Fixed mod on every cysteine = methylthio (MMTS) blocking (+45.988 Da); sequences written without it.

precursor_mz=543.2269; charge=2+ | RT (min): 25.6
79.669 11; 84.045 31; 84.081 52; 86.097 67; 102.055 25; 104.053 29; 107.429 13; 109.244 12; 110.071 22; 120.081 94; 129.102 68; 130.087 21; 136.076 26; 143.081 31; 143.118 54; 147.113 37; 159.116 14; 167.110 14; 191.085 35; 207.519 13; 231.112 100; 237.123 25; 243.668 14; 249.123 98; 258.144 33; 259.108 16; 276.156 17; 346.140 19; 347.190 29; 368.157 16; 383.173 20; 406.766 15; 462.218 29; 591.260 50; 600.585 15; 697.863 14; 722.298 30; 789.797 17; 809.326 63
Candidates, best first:
* EFSMEDAEK, 99%
Modified residues: none
Chemical formula: C45H68N10O19S
Monoisotopic mass: 1084.4383 Da
Precursor mass error: +0.9 ppm
Matched intensity: 57%
Cleavages seen: 7 of 8
Organism: Diaphorina citri
Precursor neutral mass: 1084.439 Da
Ions assigned:
84.045  imm. E-H2O
84.081  imm. K-NH3
102.055  a1+
104.053  imm. M
120.081  imm. F
129.102  y1-H2O+
130.087  y1-NH3+
147.113  y1+
249.123  a2+
258.144  y2-H2O+
259.108  b2-H2O+
276.156  y2+
346.140  b3-H2O+
347.190  y3+
462.218  y4+
591.260  y5+
722.298  y6+
809.326  y7+

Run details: This sample is of Diaphorina citri origin. The study compares protein profiles of blue and non-blue (gray and yellow) color morphs of the Asian citrus psyllid, which differ in flight capacity and in how efficiently they transmit the Huanglongbing-associated bacterium. It also asks how infection with that bacterium changes the abundance of immunity-related proteins in each morph. Digestion: trypsin. Spectra from Q Exactive.